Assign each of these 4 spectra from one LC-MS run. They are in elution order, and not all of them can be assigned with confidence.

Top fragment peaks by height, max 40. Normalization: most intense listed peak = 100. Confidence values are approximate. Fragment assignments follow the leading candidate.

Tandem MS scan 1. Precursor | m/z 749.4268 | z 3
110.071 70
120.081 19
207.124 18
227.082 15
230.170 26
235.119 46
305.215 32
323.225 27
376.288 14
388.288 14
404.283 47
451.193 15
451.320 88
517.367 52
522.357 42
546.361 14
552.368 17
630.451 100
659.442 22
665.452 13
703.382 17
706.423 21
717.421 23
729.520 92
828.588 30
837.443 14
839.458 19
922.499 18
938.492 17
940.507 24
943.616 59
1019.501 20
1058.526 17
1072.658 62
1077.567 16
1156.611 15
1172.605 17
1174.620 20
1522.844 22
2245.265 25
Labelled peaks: 110.071 is Imm-H | 207.124 is internal PH-CO | 235.119 is internal PH | 305.215 is cleaved tag | 376.288 is a1 | 404.283 is b1 | 451.193 is internal PHTD | 451.320 is y1 | 517.367 is b2 | 522.357 is y2 | 630.451 is b3 | 706.423 is y3-H2O | 729.520 is b4 | 828.588 is b5 | 839.458 is y4 | 922.499 is y5-H2O | 940.507 is y5 | 943.616 is b6 | 1072.658 is b7 | 1077.567 is y6 | 1156.611 is y7-H2O | 1174.620 is y7 | 1522.844 is b11
Best candidate: [+304.2071]-VLLVVDEPHTDW[+15.9949]AK[+304.2071]
Confidence in the match: 90%
Mass error: -0.8 ppm
Intensity explained: 74%
Residues the ladder does not order: none

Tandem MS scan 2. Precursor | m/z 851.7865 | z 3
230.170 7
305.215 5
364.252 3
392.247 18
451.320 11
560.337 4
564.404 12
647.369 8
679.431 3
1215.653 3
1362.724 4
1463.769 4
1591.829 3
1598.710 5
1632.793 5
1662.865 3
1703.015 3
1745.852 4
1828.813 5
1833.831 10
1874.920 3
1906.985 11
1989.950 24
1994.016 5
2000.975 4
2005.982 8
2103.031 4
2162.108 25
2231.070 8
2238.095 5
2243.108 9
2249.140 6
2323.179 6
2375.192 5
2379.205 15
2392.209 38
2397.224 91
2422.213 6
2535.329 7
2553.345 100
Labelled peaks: none
Best candidate: unidentified

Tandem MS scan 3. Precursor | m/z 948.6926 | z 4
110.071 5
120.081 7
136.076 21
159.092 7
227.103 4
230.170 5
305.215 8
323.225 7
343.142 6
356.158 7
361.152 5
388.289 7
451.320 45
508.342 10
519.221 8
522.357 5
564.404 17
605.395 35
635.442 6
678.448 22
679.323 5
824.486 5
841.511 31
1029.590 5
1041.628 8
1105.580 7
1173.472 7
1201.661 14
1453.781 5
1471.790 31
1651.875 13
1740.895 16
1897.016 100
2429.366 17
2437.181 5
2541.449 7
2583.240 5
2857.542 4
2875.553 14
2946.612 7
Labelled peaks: 136.076 is Imm-Y | 159.092 is Imm-W | 305.215 is cleaved tag | 343.142 is b3-H2O | 356.158 is internal PSGN | 361.152 is b3 | 451.320 is y1 | 519.221 is internal PSGNY | 564.404 is y2 | 678.448 is y3 | 824.486 is y4-NH3 | 841.511 is y4 | 1041.628 is y6 | 1173.472 is b10 | 1201.661 is y7
Best candidate: SSWVM[+15.9949]TC[+57.0215]AYAPSGNYVAC[+57.0215]GGLDNIC[+57.0215]SIYNLK[+304.2071]
Confidence in the match: 90%
Mass error: -0.3 ppm
Intensity explained: 39%
Residues the ladder does not order: S1-W3, V4-A10, P11-I24, S26-I27

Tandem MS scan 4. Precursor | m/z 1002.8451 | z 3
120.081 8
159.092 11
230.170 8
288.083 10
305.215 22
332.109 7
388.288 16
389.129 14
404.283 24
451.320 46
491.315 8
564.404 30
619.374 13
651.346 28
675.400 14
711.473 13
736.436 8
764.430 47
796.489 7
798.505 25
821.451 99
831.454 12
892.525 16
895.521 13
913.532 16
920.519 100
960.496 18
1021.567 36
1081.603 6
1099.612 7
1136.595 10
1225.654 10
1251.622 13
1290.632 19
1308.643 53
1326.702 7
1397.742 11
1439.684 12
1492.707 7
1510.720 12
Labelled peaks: 120.081 is Imm-F | 159.092 is Imm-W | 288.083 is internal DDG | 305.215 is cleaved tag | 332.109 is internal TDD | 389.129 is internal TDDG | 404.283 is b1 | 451.320 is y1 | 491.315 is b2 | 564.404 is y2 | 651.346 is b3 | 711.473 is y3 | 736.436 is a4 | 764.430 is b4 | 798.505 is y4 | 821.451 is b5 | 892.525 is a6 | 895.521 is y5-H2O | 913.532 is y5 | 920.519 is b6 | 1021.567 is b7 | 1081.603 is y6-H2O | 1099.612 is y6 | 1136.595 is b8 | 1225.654 is y8 | 1251.622 is b9 | 1290.632 is b10-H2O | 1308.643 is b10 | 1326.702 is y9 | 1397.742 is y10 | 1439.684 is b11 | 1492.707 is b12-H2O | 1510.720 is b12
Best candidate: [+304.2071]-VSC[+57.0215]LGVTDDGMAVATGS[-18.0106]WDSFLK[+304.2071]
Confidence in the match: 65%
Runners-up: [+304.2071]-VSC[+57.0215]LGVTDDGMAVATGSWD[-18.0106]SFLK[+304.2071] 10%; [+304.2071]-VSC[+57.0215]LGVTDDGMAVAT[-18.0106]GSWDSFLK[+304.2071] 10%

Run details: The sample originates from Rattus norvegicus. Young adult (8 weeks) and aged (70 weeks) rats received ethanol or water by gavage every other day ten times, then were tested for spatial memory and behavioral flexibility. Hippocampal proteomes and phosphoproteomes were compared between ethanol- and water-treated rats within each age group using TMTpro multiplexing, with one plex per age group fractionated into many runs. Proteins were subjected to digestion with trypsin. Instrument: Q Exactive HF.